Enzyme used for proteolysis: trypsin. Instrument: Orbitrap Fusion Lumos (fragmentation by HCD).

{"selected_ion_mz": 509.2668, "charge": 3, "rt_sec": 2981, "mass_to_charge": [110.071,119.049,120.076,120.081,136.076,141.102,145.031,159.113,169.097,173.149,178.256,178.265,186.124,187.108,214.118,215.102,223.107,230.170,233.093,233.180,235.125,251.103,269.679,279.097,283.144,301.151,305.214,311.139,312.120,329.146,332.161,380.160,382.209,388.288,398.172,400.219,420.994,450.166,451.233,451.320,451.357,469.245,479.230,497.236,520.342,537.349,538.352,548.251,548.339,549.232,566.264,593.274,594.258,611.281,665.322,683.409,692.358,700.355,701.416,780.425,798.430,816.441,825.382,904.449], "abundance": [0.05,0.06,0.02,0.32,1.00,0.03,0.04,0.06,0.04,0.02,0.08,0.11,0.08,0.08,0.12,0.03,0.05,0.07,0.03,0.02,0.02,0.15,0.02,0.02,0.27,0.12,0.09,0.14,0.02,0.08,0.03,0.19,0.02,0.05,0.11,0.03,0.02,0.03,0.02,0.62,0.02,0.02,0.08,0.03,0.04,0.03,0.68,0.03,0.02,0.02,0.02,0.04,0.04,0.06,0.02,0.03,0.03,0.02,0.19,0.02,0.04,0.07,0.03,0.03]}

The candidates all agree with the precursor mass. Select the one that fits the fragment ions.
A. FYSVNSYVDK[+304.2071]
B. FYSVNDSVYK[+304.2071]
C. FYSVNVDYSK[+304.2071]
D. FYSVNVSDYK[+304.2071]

C, namely FYSVNVDYSK[+304.2071].

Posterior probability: 0.99
Explained peaks: {"120.081": "Imm-F", "136.076": "Imm-Y", "159.113": "internal SV-CO", "169.097": "internal SV-H2O", "186.124": "internal VN-CO", "187.108": "internal SV", "214.118": "internal VN", "215.102": "internal VD", "223.107": "internal YS-CO", "233.093": "internal YS-H2O", "251.103": "internal YS", "269.679": "y(2)²⁺", "279.097": "internal DY", "283.144": "a(2)", "301.151": "internal SVN", "305.214": "tag ion", "311.139": "b(2)", "329.146": "internal NVD", "380.160": "b(3)-H2O", "398.172": "b(3)", "400.219": "internal SVNV", "451.320": "y(1)", "469.245": "a(4)", "479.230": "b(4)-H2O", "497.236": "b(4)", "520.342": "y(2)-H2O", "538.352": "y(2)", "593.274": "b(5)-H2O", "594.258": "b(5)-NH3", "611.281": "b(5)", "683.409": "y(3)-H2O", "701.416": "y(3)", "798.430": "y(4)-H2O", "816.441": "y(4)", "825.382": "b(7)"}